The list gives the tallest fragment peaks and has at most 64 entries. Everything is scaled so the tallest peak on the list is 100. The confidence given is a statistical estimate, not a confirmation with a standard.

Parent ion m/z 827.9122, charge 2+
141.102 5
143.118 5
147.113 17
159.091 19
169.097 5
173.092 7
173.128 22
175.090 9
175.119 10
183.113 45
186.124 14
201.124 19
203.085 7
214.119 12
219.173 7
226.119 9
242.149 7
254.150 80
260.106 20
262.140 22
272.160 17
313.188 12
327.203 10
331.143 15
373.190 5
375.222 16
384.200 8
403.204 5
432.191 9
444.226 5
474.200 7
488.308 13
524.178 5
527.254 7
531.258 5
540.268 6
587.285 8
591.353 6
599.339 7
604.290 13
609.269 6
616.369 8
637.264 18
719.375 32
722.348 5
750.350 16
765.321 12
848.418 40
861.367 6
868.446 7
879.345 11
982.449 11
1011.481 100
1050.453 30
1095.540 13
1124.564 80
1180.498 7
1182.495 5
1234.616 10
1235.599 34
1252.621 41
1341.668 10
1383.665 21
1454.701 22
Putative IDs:
1) VTAMQLYECQLIDK (confidence 0.99)
PTMs: none; Calculated mass: 1653.8106 Da; Intensity explained: 71%; Cleavages seen: 12 of 13; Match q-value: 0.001; From protein: Desmoplakin (DSP, P15924); Residues: 1975-1988; Precursor neutral mass: 1653.810 Da; Residues whose order the peaks leave open: V1-T2
Fragment annotation:
y1: 147.113
y2: 262.140
y3: 375.222
y4: 488.308
y5: 616.369
y6: 719.375
y7: 848.418
y8: 1011.481
y9: 1124.564
y10: 1252.621
y11: 1383.665
y12: 1454.701
b2: 201.124
b3: 272.160
b4: 403.204
b5: 531.258
y5-NH3: 599.339
y10-H2O: 1234.616
y10-NH3: 1235.599
b2-H2O: 183.113
b3-H2O: 254.150
a2: 173.128
internal TA: 173.092
internal AM-CO: 175.090
internal AM: 203.085
internal QL: 242.149
internal MQ: 260.106
internal AMQ: 331.143
internal MQL: 373.190
internal TAMQ: 432.191
internal AMQL: 444.226
internal ECQL: 474.200
internal YECQ: 524.178

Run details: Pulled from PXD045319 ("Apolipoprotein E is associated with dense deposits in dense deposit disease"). The sample was taken from Homo sapiens. Experimental condition: material: laser-microdissected glomeruli (FFPE kidney biopsy); clinical group: dense deposit disease. Proteins were subjected to digestion with trypsin.